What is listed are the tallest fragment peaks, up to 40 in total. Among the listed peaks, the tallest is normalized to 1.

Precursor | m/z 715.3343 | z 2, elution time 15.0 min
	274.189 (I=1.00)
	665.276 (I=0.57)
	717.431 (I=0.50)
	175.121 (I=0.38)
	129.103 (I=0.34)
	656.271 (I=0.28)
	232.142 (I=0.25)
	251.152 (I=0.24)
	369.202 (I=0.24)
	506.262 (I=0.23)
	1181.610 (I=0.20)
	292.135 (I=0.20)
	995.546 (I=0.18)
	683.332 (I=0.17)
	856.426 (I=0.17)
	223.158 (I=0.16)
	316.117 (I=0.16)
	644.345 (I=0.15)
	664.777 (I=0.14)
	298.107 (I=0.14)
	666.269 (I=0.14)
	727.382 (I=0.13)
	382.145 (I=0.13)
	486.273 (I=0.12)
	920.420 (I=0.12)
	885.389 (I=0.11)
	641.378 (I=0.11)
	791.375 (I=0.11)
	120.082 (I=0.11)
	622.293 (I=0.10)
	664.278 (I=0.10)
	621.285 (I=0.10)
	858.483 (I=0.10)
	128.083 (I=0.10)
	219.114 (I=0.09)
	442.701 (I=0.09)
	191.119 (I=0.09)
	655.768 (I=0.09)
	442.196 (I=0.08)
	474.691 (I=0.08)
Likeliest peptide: FAM[Dioxidation]KEM[Oxidation]GTPDVR 0.90
Chemical formula: C59H96N16O21S2
Monoisotopic mass: 1428.6377 Da
Precursor mass error: +11.4 ppm
Cleavages seen: 8 of 11
Protein match: Large ribosomal subunit protein eL31 (RPL31, P62899)
Protein positions: 52-63
Neutral mass: 1428.654 Da
Peak identities: 120.082 = imm. F; 175.121 = y1; 191.119 = a2; 219.114 = b2; 274.189 = y2; 382.145 = b3; 486.273 = y4; 644.345 = y6; 683.332 = prec-CH4SO²⁺; 727.382 = y7-CH4SO; 791.375 = y7; 856.426 = y8-CH4SO; 920.420 = y8

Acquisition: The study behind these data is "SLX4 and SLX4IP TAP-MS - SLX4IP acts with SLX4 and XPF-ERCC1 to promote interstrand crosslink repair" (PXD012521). Sample organism: Homo sapiens. Conditions of this sample: strain: HEK293T; material: cells; genotype: stable expression of C-terminal SFB-tagged SLX4IP; treatment: untreated; extract: tandem affinity purification (streptavidin and S-protein beads). The peptides result from digestion with trypsin. Mass spectrometer Q Exactive, fragmentation HCD.